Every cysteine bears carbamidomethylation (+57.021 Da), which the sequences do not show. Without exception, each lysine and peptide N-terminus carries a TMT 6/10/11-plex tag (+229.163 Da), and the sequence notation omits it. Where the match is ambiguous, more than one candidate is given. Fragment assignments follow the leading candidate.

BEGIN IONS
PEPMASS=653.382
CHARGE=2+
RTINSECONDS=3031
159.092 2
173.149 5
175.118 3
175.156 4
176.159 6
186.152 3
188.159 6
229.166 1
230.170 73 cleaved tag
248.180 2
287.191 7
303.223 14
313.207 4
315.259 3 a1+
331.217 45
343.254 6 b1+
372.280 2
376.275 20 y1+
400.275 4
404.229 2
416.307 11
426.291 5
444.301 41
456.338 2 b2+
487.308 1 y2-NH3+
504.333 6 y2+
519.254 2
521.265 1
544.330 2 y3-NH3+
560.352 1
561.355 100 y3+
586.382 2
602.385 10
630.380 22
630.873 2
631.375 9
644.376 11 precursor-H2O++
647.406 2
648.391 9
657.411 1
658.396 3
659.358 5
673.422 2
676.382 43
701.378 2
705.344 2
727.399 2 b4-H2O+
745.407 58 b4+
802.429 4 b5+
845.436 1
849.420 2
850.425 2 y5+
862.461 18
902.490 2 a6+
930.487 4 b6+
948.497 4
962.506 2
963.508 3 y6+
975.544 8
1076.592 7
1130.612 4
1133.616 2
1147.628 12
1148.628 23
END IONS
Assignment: LLCEGQK (0.80); alternatively ITGWDQK (0.10)

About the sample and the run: Species listed for the study: Homo sapiens and Mus musculus. Recorded for this sample: method: TMT isobaric labelling, high pH reversed-phase fractionation, nanoLC-MS/MS DDA; fraction: fraction 3. Peptides were produced with trypsin as the protease. Tandem mass spectra were obtained by HCD.